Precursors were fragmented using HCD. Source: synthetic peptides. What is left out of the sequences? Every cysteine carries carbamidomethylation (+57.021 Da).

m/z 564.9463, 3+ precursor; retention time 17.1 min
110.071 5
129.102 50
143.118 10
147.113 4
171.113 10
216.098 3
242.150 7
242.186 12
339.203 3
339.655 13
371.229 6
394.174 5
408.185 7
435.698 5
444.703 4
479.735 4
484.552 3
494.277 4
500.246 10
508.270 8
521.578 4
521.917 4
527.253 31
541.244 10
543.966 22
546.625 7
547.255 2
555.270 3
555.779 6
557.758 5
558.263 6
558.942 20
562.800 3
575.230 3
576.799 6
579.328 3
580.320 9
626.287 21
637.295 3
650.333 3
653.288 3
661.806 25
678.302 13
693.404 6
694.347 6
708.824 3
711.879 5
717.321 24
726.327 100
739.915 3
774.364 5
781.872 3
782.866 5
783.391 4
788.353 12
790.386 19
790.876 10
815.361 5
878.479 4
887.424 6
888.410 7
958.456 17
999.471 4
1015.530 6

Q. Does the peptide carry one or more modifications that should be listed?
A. No reportable modification.

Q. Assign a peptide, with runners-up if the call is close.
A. LKEAHDALHHFSCK
ID confidence: 0.99
Also possible: none

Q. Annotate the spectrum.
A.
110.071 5 Imm-H
129.102 50 y1-H2O
143.118 10 ?
147.113 4 y1
171.113 10 ?
216.098 3 ?
242.150 7 ?
242.186 12 b2
339.203 3 ?
339.655 13 y5++
371.229 6 b3
394.174 5 y3
408.185 7 y6++
435.698 5 ?
444.703 4 ?
479.735 4 ?
484.552 3 y12+++
494.277 4 ?
500.246 10 y8++
508.270 8 b9++
521.578 4 ?
521.917 4 ?
527.253 31 y13+++
541.244 10 y4
543.966 22 ?
546.625 7 ?
547.255 2 ?
555.270 3 ?
555.779 6 ?
557.758 5 y9++
558.263 6 y9++ 13C
558.942 20 precursor-H2O+++
562.800 3 ?
575.230 3 ?
576.799 6 b10++
579.328 3 b5
580.320 9 ?
626.287 21 y10++
637.295 3 ?
650.333 3 b11++
653.288 3 y11-NH3++
661.806 25 y11++
678.302 13 y5
693.404 6 ?
694.347 6 b6
708.824 3 ?
711.879 5 ?
717.321 24 y12-H2O++
726.327 100 y12++
739.915 3 ?
774.364 5 ?
781.872 3 ?
782.866 5 ?
783.391 4 ?
788.353 12 ?
790.386 19 ?
790.876 10 ?
815.361 5 y6
878.479 4 b8
887.424 6 ?
888.410 7 ?
958.456 17 ?
999.471 4 ?
1015.530 6 b9